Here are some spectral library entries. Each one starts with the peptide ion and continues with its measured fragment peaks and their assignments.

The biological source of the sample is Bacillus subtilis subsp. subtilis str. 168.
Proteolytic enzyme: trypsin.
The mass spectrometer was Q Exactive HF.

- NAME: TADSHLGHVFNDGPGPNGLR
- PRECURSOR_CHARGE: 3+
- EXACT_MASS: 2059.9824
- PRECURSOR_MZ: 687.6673
101.071;20
110.072;64 (imm. H)
116.071;18
120.081;74 (imm. F)
129.102;51
145.097;98 (a2)
173.092;79 (b2)
175.119;60 (y1)
195.088;16 (int. GH)
201.087;19
215.103;13
225.098;11 (int. SH)
228.134;10
230.150;10
243.134;11
249.098;11
262.118;14 (int. FN)
276.166;11
278.664;17 (y5^2)
288.119;12 (b3)
288.145;23
294.156;16 (int. GHV)
340.124;15 (int. DSH)
355.701;76 (y7^2)
384.211;18 (y8^2)
396.194;43
410.191;86 (b8^2)
445.727;39
459.725;68 (b9^2)
484.216;11 (a5)
512.210;16 (b5)
533.260;24 (b10^2)
556.320;33 (y5)
572.782;15
590.281;25 (b11^2)
613.341;47 (y6)
619.295;14
625.294;12 (b6)
630.641;15
633.620;14
647.796;41 (b12^2)
648.293;42 (b12^2+i)
660.352;12
666.936;10
670.368;11
676.305;44 (b13^2)
681.664;31 (parent-H2O^3)
681.699;14
681.996;84 (parent-NH3^3)
710.395;82 (y7)
719.357;12
753.344;11 (b15^2)
763.361;12
767.415;100 (y8)
775.396;17 (y15^2)
791.380;11 (a8)
819.373;60 (b8)
882.442;34 (y9)
918.443;23 (b9)
936.446;12 (y18-NH3^2)
944.956;39 (y18^2)
996.485;61 (y10)
1143.556;45 (y11)
1459.194;11
Confidence: 99%

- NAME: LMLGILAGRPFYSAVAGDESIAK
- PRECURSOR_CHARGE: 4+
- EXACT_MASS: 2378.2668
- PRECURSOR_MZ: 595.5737
102.055;13 (imm. E)
104.053;14 (imm. M)
110.072;18
116.071;30
120.081;27 (imm. F)
129.066;12 (int. AG)
129.102;80 (y1-H2O)
130.086;14 (y1-NH3)
136.076;37 (imm. Y)
138.091;45
143.118;28 (int. LG-CO)
147.113;31 (y1)
155.082;10
159.076;9 (int. SA)
169.134;83
171.113;18 (int. LG)
175.119;13
183.149;13
185.128;9 (int. LA)
187.144;15
197.128;13
201.123;14 (y2-NH3)
211.100;44
211.107;10
211.144;12
215.139;24
217.137;86 (a2)
218.150;18 (y2)
239.095;10
240.134;10
245.132;54 (b2)
259.092;27
284.197;32 (int. LGI)
305.021;12
307.092;24
357.067;23
368.181;19
395.700;16 (y8^2)
397.281;13 (int. LGIL)
404.186;20
415.237;12 (b4)
418.266;10 (y4)
483.209;34
500.327;9 (a5)
528.321;22 (b5)
547.308;16 (y5)
641.406;11 (b6)
662.335;12 (y6)
690.335;10
701.387;11 (b13-H2O^2)
710.309;24
719.358;89 (y7)
736.908;12 (b14-H2O^2)
746.416;10
761.373;20
779.385;13
790.394;100 (y8)
870.445;10
925.562;10 (b9)
926.484;10 (y18^2)
934.547;11
945.499;12
963.505;12
1075.539;15
Confidence: 99%

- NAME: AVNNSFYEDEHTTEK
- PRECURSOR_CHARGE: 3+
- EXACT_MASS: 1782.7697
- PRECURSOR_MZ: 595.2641
110.072;44 (imm. H)
116.071;24
120.081;20 (imm. F)
129.102;41 (y1-H2O)
130.086;11 (y1-NH3)
136.076;82 (imm. Y)
138.091;13
143.118;100 (a2)
147.113;21 (y1)
171.113;48 (b2)
175.090;8
175.119;15
184.072;7
207.113;7
209.103;9
211.215;28
211.221;13
212.066;10
215.139;6
229.093;12 (int. NN)
240.134;7
246.156;8
258.145;5 (y2-H2O)
285.155;6 (b3)
286.139;8
288.203;8
299.061;8
299.098;5
301.129;13
318.156;10
355.069;16
357.067;22
375.198;5
378.670;7
420.240;7
478.250;8 (y4)
494.797;26
522.233;8
525.605;5
530.274;5
576.246;10 (y9^2)
579.758;13
589.588;6 (parent-NH3^3)
593.270;11
615.310;7 (y5)
675.367;18
684.291;7 (y11-H2O^2)
693.295;8 (y11^2)
694.348;10
743.387;5
750.318;8 (y12^2)
750.820;9 (y12^2+i)
756.333;12
774.435;11
790.314;6
798.826;12 (y13-NH3^2)
799.327;13 (y13-NH3^2+i)
807.339;57 (y13^2)
859.375;7 (y7)
886.370;6
988.420;10 (y8)
988.585;6
1029.427;8
1151.482;15 (y9)
Confidence: 99%

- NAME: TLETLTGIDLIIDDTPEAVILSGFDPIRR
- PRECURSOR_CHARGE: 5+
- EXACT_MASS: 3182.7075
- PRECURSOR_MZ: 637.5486
116.071;19
120.081;35 (imm. F)
136.076;19
137.904;13
138.091;40
143.118;14
147.102;37
149.081;13
157.133;28
171.113;18
175.119;23 (y1)
185.128;25
187.144;58 (a2)
197.128;16 (b2-H2O)
199.108;17
199.180;36
201.123;43
213.159;17
215.139;39 (b2)
227.102;21
227.175;24
229.118;36
259.430;14
271.182;34 (y4^2)
286.141;13 (int. GID)
296.197;47
305.027;100
342.202;18 (int. IDL)
395.265;31
416.239;13
442.277;28
445.230;15 (b4)
474.255;25 (y8^2)
495.135;13
523.963;27 (y14^3)
524.298;44 (y14^3+i)
529.293;13
530.799;50 (y9^2)
540.304;14 (b5-H2O)
541.357;34 (y4)
570.336;26
587.342;18 (y10^2)
587.841;25 (y10^2+i)
672.395;19 (y12^2)
672.896;20 (y12^2+i)
683.421;26
713.911;22
736.916;14 (y13^2)
756.643;13
770.453;21
785.441;88 (y14^2)
835.966;22 (y15^2)
893.477;41 (y16^2)
944.496;20 (b9)
950.993;24 (y17^2)
951.493;39 (y17^2+i)
1007.534;32 (y18^2)
1193.961;13
1416.326;12
1856.699;14
1984.236;13
2487.277;16
3225.053;14
3245.815;13
Confidence: 99%

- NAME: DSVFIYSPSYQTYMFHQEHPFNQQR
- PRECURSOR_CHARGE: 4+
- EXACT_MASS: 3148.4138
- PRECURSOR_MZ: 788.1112
110.072;10 (imm. H)
120.081;46 (imm. F)
129.102;11
136.076;44 (imm. Y)
138.091;13
147.113;10
157.097;14 (int. SP-CO)
167.081;5 (int. SP-H2O)
175.071;10 (a2)
175.119;9 (y1)
185.056;8 (b2-H2O)
185.092;20 (int. SP)
203.066;22 (b2)
210.927;5
210.933;6
219.149;9 (int. VF-CO)
223.108;16 (int. YS-CO)
233.165;47 (int. FI-CO)
247.144;12 (int. VF)
249.160;12 (int. IY-CO)
251.102;15 (int. YS)
256.129;10
261.159;23 (int. FI)
272.124;5 (int. SPS)
274.140;6 (a3)
277.154;9 (int. IY)
284.124;100 (b3-H2O)
302.134;72 (b3)
330.144;6
395.204;6 (y6^2)
421.208;7 (a4)
424.222;6 (int. FIY)
431.192;7 (b4-H2O)
449.203;48 (b4)
476.214;5 (int. PSYQ)
485.259;6
534.291;5 (a5)
544.277;8 (b5-H2O)
562.287;16 (b5)
660.812;5 (y10^2)
712.409;5
725.352;5 (b6)
725.389;5
734.348;5 (y11^2)
780.020;49 (y18^3)
799.868;5 (y12^2)
809.031;32 (y19^3)
863.385;56 (y20^3)
881.398;10 (y13^2)
901.080;18 (y21^3)
913.364;6
926.459;10 (y7)
931.923;19 (y14^2)
950.103;15 (y22^3)
969.513;8
995.953;12 (y15^2)
1055.500;5 (y8)
1077.486;8 (y16^2)
1121.000;10 (y17^2)
1169.526;25 (y18^2)
1209.514;6
1213.043;12 (y19^2)
1294.575;9 (y20^2)
1320.616;6 (y10)
Confidence: 99%